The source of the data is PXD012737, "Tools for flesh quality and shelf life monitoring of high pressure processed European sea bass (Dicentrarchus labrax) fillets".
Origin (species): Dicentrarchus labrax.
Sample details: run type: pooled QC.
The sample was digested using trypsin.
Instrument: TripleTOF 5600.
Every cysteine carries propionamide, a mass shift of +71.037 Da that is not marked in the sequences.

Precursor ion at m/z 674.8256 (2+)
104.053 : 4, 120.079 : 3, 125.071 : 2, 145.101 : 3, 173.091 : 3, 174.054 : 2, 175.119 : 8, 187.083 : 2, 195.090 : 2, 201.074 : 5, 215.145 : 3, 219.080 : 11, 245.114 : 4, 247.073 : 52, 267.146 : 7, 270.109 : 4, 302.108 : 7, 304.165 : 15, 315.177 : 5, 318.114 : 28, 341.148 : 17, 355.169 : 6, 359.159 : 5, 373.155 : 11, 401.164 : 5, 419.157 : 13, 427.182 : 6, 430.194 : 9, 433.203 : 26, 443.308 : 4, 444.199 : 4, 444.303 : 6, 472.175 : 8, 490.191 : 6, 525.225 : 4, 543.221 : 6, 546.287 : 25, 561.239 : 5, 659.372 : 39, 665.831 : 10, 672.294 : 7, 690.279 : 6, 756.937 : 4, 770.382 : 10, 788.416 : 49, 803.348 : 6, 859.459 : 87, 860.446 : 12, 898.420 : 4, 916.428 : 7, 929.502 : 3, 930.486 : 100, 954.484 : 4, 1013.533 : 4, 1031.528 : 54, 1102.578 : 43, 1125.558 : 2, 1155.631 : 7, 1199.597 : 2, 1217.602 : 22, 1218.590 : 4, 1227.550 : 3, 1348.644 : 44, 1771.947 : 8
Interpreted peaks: y(1) +R = 175.119, y(2) +E = 304.165, y(3) +E = 433.203, y(4) +I = 546.287, y(5) +L = 659.372, y(6) +E = 788.416, y(7) +A = 859.459, y(8) +A = 930.486, y(9) +T = 1031.528, y(10) +A = 1102.578, y(11) +D = 1217.602, b(2) +MD = 247.073, b(3) +A = 318.114, b(4) +T = 419.157, b(5) +A = 490.191, b(6) +A = 561.239, b(7) +E = 690.279, b(8) +L = 803.348, b(9) +I = 916.428, y(9)-H2O = 1013.533, y(11)-H2O = 1199.597, b(6)-H2O = 543.221, b(9)-H2O = 898.420, a(2) = 219.080, precursor-H2O(2+) = 665.831, precursor = 1348.644, internal AT = 173.091, M immonium = 104.053
Sequence: MDATAAELIEER (0.99)
Calculated monoisotopic mass: 1347.6340 Da; Matched intensity: 78%; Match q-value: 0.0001